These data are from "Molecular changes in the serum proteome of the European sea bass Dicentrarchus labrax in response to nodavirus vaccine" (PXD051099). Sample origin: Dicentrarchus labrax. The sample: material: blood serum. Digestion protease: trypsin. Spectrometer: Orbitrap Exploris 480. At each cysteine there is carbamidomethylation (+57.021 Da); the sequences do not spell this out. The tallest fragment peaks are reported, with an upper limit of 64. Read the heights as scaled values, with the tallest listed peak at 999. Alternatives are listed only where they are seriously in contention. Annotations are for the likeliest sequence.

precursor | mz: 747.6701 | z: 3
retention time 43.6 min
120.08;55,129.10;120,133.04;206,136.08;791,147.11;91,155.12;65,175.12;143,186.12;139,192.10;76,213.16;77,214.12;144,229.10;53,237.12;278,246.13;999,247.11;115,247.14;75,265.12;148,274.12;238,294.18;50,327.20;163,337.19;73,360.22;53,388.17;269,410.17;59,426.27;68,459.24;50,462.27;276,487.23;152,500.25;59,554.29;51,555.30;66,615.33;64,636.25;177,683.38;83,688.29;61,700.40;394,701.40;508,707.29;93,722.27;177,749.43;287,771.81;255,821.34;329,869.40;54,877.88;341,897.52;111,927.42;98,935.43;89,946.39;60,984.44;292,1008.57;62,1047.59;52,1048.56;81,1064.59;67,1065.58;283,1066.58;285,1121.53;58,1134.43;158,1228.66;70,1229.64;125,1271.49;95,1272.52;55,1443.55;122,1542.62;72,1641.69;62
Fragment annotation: 175.12 y1 +R, 688.29 y5, 1134.43 y9, 1271.49 y10 +H, 636.25 y10²⁺, 1443.55 y12 +GD, 722.27 y12²⁺, 1542.62 y13 +V, 771.81 y13²⁺, 1641.69 y14 +V, 821.34 y14²⁺, 877.88 y15²⁺ +I, 927.42 y16²⁺ +V, 984.44 y17²⁺ +N, 274.12 b2 +CI, 388.17 b3 +N, 487.23 b4 +V, 133.04 a1, 246.13 a2, 459.24 a4, 186.12 internal-NV-CO, 213.16 internal-VI, 214.12 internal-NV, 327.20 internal-INV, 426.27 internal-NVIV
Call: CINVIVVGDHGMEETHCDR [90%]
Chemical formula: C90H145N29O32S3
Precursor mass error: +5.0 ppm
Measured neutral mass: 2239.988 Da
Order not shown by the fragments: C1-I2, G8-D9, G11-E14, T15-D18